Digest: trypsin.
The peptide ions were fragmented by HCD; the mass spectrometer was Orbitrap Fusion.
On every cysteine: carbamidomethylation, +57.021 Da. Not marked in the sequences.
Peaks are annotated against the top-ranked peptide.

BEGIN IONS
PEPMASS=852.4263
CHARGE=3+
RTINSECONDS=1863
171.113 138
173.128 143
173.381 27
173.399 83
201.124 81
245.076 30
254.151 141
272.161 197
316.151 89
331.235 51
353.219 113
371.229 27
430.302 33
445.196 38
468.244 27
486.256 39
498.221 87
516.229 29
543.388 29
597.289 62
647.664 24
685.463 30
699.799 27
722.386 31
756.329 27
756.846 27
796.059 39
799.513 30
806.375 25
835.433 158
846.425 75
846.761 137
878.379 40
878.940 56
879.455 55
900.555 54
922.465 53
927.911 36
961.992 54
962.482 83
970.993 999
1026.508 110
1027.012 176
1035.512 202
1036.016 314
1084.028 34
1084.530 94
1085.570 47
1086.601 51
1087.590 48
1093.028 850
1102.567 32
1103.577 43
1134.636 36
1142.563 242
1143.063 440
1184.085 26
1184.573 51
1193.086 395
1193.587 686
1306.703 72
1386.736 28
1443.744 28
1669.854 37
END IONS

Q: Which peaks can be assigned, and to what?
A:
y19²⁺ 970.993
y21²⁺ 1093.028
y23²⁺+i 1193.587
y22²⁺+i 1143.063
y23²⁺ 1193.086
y20²⁺+i 1036.016
y22²⁺ 1142.563
y20²⁺ 1035.512
b3 272.161
y20-H2O²⁺+i 1027.012
y16²⁺ 835.433
b3-H2O 254.151
b2 171.113
prec-NH3³⁺ 846.761
b4-H2O 353.219
y20-H2O²⁺ 1026.508
internal-TVD 316.151
internal-PSSPE 498.221
y19-NH3²⁺ 962.482
y2-NH3 201.124
prec-H2O³⁺ 846.425
y13 1306.703
b6-H2O 597.289
y17²⁺ 878.940
y9 900.555
y19-H2O²⁺ 961.992
y18²⁺ 922.465
y3 331.235
y23-NH3²⁺ 1184.573
b5 486.256
internal-TVDE 445.196
y16 1669.854
y21-H2O²⁺ 1084.028
y4 430.302
y14²⁺ 722.386
y8 799.513
internal-DE 245.076
y7 685.463
y5 543.388
b5-H2O 468.244
b4 371.229
y23-H2O²⁺ 1184.085

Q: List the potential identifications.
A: AVTVDEPSSPEHGDYATNAALVLAK
Confidence: secure

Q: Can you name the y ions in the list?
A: y3, y4, y5, y7, y8, y9, y13, y14, y16, y17, y18, y19, y20, y21, y22 and y23.

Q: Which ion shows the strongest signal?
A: For m/z 970.993, the assignment is y19²⁺: the last 19 residues (PSSPEHGDYATNAALVLAK), charge 2+.

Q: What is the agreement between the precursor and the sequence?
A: Calculated m/z 852.4256 implies an error of +0.8 ppm.